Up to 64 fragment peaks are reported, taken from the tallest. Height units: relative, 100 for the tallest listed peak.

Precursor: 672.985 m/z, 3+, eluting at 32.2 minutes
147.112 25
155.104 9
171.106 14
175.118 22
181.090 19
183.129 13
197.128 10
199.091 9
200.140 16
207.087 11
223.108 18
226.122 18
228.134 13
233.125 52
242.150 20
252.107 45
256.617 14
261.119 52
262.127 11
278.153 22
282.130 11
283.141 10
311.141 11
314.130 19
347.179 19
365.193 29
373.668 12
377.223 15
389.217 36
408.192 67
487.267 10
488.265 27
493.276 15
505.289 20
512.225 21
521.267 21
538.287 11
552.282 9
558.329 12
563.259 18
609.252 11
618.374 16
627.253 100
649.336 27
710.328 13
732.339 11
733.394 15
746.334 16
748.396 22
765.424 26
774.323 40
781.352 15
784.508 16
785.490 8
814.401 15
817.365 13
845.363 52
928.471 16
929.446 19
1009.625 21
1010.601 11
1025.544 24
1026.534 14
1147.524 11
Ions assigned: 147.112 y1, 278.153 y2, 377.223 y3, 505.289 y4, 618.374 y5, 765.424 y6, 1025.544 y8, 252.107 b2, 365.193 b3, 512.225 b4, 256.617 b4^2+, 627.253 b5, 314.130 b5^2+, 774.323 b6, 845.363 b7, 487.267 y4-18, 748.396 y6-17, 347.179 b3-18, 563.259 b5-64, 609.252 b5-18, 710.328 b6-64, 817.365 a7, 389.217 int(FIQ), 408.192 int(PYF), 552.282 int(YFIQ), 649.336 int(PYFIQ)
Match: HNIM[Oxidation]DFAM[Oxidation]PYFIQVMK (0.99)
Formula: C92H137N21O24S3; Calculated monoisotopic mass: 2015.9307 Da; Cleavages seen: 13 of 15; Stretches of unproven order: H1-N2, P9-Y10

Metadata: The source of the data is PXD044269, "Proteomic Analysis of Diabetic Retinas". Sample: Mus musculus. Conditions of this sample: strain: C57BL/6J; material: retina; extract: global proteome (no glycan enrichment). The proteins had been digested by trypsin. The experiment used LTQ Orbitrap Velos as its mass spectrometer.